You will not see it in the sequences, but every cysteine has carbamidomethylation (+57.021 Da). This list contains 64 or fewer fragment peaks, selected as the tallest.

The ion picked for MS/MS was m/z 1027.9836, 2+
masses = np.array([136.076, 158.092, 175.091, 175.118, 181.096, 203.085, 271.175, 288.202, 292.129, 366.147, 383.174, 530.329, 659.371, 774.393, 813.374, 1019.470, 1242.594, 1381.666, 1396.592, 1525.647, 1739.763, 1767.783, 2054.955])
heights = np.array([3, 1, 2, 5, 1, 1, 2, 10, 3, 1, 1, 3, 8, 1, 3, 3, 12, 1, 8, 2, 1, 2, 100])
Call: AMYQYRPQNEDELELR
Estimated confidence: near certain, 99%
Alternatives: none in contention
Theoretical neutral mass: 2053.9527 Da
Explained intensity: 95%
Cleavages seen: 8 of 15
Observed mass: 2053.953 Da
Order taken from the database: A1-M2, Q4-R6, P7-E10, L13-E14
Ions assigned: 136.076 (imm. Y), 158.092 (y1-NH3), 175.091 (a2), 175.118 (y1), 203.085 (b2), 271.175 (y2-NH3), 288.202 (y2), 366.147 (b3), 530.329 (y4), 659.371 (y5), 774.393 (y6), 813.374 (b6), 1019.470 (prec-NH3^2), 1242.594 (y10), 1381.666 (y11-NH3), 1396.592 (b11), 1525.647 (b12), 2054.955 (prec)

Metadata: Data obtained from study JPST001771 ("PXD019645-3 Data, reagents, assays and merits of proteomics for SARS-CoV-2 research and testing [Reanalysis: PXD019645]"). Sample conditions: material: cells. Digestion was done with trypsin. Data were collected on Orbitrap Fusion Lumos.